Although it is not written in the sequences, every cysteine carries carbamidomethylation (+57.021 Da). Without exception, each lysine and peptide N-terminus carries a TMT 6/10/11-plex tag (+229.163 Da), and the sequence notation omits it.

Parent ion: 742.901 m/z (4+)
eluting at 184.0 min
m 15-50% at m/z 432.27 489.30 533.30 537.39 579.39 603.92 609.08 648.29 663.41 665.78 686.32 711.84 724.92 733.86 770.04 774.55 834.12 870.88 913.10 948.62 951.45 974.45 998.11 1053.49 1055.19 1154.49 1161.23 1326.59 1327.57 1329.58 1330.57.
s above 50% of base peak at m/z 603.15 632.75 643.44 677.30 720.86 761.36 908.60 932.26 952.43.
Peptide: EKLEDPDPGVQSAAVNVICELAR (prob. 99%)
Cleavages seen: 10 of 22
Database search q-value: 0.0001
Protein: AP-3 complex subunit delta-1 (AP3D1, O14617)
Protein positions: 190-212
Protein's organism: Homo sapiens
Precursor neutral mass: 2967.575 Da
Residues the ladder does not order: K2-D7, P8-G9, S12-A13, A14-V15, C19-R23
Assignments: b(5)++ or y(9)++ (537.39); b(7)++ (643.44); y(5) (648.29); b(9)++ (720.86); y(6) (761.36); b(10)++ (770.04); b(11)++ (834.12); y(22)+++ (870.88); b(13)++ (913.10); y(18)++ or b(14)++ (948.62); y(8) (974.45); b(15)++ (998.11); b(16)++ (1055.19); b(18)++ (1161.23)

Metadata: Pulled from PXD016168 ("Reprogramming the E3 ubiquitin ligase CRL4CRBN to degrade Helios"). The sample was obtained from Homo sapiens. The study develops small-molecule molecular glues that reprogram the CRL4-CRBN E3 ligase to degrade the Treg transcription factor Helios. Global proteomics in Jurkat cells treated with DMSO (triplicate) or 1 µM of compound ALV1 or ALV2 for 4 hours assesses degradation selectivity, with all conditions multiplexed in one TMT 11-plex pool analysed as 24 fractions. The sample: run type: fraction series; strain: Jurkat; material: cells; health: T-cell acute lymphoblastic leukemia cell line; time: 4 hours; tmt channels: vehicle (DMSO) x3, ALV1 1 µM, ALV2 1 µM; fraction: 6. Protein digestion was performed with trypsin. MS/MS on Orbitrap Fusion Lumos, fragmentation by CID. Expect fragment mass errors of up to 0.5 m/z.